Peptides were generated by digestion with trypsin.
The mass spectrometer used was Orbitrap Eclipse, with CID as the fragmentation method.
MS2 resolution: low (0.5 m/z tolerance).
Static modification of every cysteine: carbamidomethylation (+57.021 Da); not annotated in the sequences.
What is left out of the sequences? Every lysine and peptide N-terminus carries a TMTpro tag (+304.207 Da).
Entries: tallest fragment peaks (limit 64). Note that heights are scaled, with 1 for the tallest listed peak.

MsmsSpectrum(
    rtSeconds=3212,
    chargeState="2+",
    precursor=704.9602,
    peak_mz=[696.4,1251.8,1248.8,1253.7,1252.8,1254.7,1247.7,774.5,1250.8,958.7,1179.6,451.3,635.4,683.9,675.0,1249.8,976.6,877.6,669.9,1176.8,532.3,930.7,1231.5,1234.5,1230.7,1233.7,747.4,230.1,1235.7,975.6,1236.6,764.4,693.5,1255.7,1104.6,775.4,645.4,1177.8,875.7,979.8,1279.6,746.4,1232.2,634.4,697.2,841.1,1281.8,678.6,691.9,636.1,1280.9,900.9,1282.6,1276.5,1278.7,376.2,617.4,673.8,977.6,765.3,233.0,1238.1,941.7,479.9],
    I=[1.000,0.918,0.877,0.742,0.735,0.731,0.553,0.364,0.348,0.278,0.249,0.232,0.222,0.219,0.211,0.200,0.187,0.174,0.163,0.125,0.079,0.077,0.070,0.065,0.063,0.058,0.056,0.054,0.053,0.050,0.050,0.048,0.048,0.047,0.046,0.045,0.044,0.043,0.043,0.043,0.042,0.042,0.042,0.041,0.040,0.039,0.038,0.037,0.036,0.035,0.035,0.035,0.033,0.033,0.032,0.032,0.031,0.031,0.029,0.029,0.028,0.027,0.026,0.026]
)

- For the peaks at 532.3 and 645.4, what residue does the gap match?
  The interval measures 113.1 and matches leucine or isoleucine (L/I), residue mass 113.1.

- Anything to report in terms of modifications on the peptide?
  None to report.

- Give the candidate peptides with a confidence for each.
  ARLEALK
Confidence: 95%

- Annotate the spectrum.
  451.3,y1
635.4,y3
877.6,y5
376.2,b1
532.3,b2
645.4,b3
774.5,b4
958.7,b6
747.4,y4-NH3
775.4,b4 iso1